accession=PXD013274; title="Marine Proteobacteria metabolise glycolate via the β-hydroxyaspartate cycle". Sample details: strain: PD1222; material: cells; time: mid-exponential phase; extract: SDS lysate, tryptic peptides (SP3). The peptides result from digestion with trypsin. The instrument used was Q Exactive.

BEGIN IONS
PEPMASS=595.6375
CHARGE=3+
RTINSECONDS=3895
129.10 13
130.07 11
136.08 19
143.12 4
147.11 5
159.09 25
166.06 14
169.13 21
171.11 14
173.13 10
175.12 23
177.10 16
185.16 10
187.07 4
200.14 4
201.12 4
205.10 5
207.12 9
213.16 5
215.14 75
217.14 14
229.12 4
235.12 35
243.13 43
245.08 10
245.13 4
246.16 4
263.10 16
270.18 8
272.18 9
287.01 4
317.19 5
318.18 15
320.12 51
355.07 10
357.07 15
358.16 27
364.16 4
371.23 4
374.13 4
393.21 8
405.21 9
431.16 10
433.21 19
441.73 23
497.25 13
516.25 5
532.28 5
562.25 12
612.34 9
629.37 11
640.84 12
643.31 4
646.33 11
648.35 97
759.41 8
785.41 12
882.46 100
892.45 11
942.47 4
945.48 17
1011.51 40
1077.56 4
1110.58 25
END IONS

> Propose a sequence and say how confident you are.
IEDFGLVEPHPAYAAR
ID confidence: near certain, 99%

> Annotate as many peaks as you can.
882.46 is y8, 648.35 is y6, 215.14 is a2, 320.12 is int. DFG, 243.13 is b2, 1011.51 is y9, 235.12 is int. PH, 358.16 is b3, 1110.58 is y10, 175.12 is y1, 441.73 is y8 2+, 136.08 is imm Y, 433.21 is int. DFGL, 177.10 is int. FG-CO, 263.10 is int. DF, 318.18 is int. FGL, 171.11 is int. GL, 497.25 is y9-H2O 2+, 562.25 is b5, 640.84 is y12 2+, 785.41 is y7, 245.08 is int. ED, 185.16 is int. LV-CO, 612.34 is y11 2+, 207.12 is int. PH-CO, 393.21 is y7 2+, 270.18 is int. GLV, 205.10 is int. FG, 317.19 is y3, 213.16 is int. LV, 246.16 is y2, 229.12 is int. VE, 143.12 is int. GL-CO, 364.16 is int. EPH, 201.12 is int. VE-CO

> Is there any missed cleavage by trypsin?
No, none.

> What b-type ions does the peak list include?
b2, b3 and b5.

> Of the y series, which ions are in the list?
y1, y2, y3, y6, y7, y8, y9, y10, y11 and y12.

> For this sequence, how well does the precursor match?
Calculated m/z: 595.6371; error: +0.7 ppm.